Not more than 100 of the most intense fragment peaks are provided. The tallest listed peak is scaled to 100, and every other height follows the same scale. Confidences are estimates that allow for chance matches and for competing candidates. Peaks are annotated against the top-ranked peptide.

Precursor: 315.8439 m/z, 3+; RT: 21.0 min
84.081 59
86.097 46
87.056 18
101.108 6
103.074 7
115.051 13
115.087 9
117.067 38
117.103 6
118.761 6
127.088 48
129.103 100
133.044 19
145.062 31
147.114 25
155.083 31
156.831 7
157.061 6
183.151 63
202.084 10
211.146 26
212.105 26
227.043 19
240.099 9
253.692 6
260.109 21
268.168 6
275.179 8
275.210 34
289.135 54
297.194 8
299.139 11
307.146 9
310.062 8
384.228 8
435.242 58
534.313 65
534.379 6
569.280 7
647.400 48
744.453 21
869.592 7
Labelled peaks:
* 147.11 = y1 +K
* 275.21 = y2 +K
* 435.24 = y3 +C[+57.0215]
* 534.31 = y4 +V
* 647.40 = y5 +L
* 744.45 = y6 +P
* 145.06 = b2 +SG
* 202.08 = b3 +G
* 299.14 = b4 +P
* 129.10 = y1-H2O
* 117.07 = a2
* 212.11 = int(GGP)
* 268.17 = int(GPL)
* 84.08 = Imm-K-NH3
* 86.10 = Imm-L/I
* 101.11 = Imm-K
* 133.04 = Imm-C(cam)
Call: SGGPLVC[+57.0215]KK [99%]
Mods: carbamidomethylation on C7; Elemental formula: C40H72N12O12S; Calculated monoisotopic mass: 944.5113 Da; Bond coverage: 7 of 8; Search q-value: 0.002; Specificity: one end was not made by the enzyme; Residues the ladder does not order: S1-G2

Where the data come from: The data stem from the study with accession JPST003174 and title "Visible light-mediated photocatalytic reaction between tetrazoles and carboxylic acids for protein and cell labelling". The digestion used trypsin. The peptide ions were fragmented by HCD.